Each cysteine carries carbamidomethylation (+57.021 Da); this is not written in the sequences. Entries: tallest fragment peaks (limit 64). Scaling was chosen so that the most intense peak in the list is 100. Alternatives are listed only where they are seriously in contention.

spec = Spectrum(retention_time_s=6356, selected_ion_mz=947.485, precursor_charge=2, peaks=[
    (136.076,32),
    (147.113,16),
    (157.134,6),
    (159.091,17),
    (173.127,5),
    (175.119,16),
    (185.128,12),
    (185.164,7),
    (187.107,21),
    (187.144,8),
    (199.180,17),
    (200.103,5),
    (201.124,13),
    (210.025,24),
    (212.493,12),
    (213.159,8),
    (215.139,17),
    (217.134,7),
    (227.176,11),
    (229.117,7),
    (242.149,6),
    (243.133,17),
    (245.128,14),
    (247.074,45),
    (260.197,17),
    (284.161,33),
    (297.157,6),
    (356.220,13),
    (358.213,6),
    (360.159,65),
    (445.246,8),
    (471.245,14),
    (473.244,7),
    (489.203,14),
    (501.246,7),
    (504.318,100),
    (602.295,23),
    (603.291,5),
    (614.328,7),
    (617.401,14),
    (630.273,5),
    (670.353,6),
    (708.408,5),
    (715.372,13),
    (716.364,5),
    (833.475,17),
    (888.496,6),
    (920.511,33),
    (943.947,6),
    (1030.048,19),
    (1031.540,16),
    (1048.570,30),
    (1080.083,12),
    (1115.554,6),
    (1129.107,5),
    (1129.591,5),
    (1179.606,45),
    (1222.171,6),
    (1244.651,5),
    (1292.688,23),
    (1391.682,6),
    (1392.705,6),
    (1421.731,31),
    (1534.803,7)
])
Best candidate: MDLIELMQSSELPFIK
Estimated probability: 99%
Modified residues: none
Chemical formula: C85H140N18O26S2
Monoisotopic mass: 1892.9628 Da
Intensity explained: 62%
Protein match: Unconventional myosin-Ie (MYO1E, Q12965)
Protein positions: 528-543
Neutral mass: 1892.955 Da
Residues the ladder does not order: M1-D2, S10-E11, P13-F14
Marked peaks: y4 at 504.318, b3 at 360.159, b2 at 247.074, y10 at 1179.606, y8 at 920.511, y12 at 1421.731, y9 at 1048.570, y11 at 1292.688, y7 at 833.475, y2 at 260.197, int IE at 243.133, int IE-CO at 215.139, int LI-CO at 199.180, y1 at 147.113, y9-NH3 at 1031.540, y5 at 617.401, int PF at 245.128, int DLIE at 471.245, int LIE at 356.220, b6 at 715.372, int DL-CO at 201.124, int LI at 227.176, a4 at 445.246, int PF-CO at 217.134, y13 at 1534.803, b4 at 473.244, int DL at 229.117, int LPF at 358.213

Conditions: The sample was obtained from Homo sapiens. The sample: material: lung tissue; clinical group: lung adenocarcinoma tumor; method: nanoLC-MS/MS, Q Exactive Plus, data-dependent, label-free. MS/MS fragmentation: HCD.